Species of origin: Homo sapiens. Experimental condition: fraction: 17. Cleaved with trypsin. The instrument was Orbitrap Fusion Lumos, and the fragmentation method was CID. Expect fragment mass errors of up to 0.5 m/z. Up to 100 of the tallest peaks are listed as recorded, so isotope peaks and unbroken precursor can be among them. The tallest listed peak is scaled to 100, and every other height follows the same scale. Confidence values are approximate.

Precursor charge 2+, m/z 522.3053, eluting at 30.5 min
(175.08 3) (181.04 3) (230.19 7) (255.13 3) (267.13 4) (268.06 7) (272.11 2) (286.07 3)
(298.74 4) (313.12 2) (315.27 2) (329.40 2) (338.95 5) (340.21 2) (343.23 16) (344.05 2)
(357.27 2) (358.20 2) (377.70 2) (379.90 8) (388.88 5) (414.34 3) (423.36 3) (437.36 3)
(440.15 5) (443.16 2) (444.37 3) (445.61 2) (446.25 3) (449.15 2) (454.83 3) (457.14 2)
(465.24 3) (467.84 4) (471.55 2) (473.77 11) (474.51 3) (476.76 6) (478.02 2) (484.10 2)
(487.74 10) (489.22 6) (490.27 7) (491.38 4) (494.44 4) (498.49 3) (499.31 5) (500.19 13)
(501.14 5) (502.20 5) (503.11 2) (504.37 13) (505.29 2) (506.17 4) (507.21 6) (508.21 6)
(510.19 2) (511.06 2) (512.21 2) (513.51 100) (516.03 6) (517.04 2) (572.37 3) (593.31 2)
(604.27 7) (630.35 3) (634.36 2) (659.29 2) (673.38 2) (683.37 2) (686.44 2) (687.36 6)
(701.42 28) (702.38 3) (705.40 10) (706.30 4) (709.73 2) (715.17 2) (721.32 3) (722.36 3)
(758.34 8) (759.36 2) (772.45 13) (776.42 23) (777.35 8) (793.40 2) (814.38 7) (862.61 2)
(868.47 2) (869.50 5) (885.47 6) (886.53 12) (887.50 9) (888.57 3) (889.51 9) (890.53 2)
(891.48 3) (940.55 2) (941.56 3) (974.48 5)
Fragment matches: 175.08 -> y1 | 255.13 -> y2-NH3 | 315.27 -> a1 | 343.23 -> y3 or b1 | 414.34 -> b2 | 513.51 -> precursor-H2O++ | 572.37 -> b4 | 630.35 -> y6 | 701.42 -> y7 or b5 | 772.45 -> b6 | 869.50 -> b7
Candidate: (+229.16)-LAGTEAPR [85%]
Modifications: a TMT 6/10/11-plex tag on the N-terminus | Chemical formula: C42[13C]4H79N12[15N]O14 | Calculated monoisotopic mass: 1042.5974 Da | Backbone bonds with an ion: 4 of 7 | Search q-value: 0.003 | Source protein: Zinc finger protein 174 (ZNF174, Q15697) | Protein positions: 205-212 | Organism: Homo sapiens | Observed mass: 1042.596 Da | Order taken from the database: L1-A2, G3-T4, E5-A6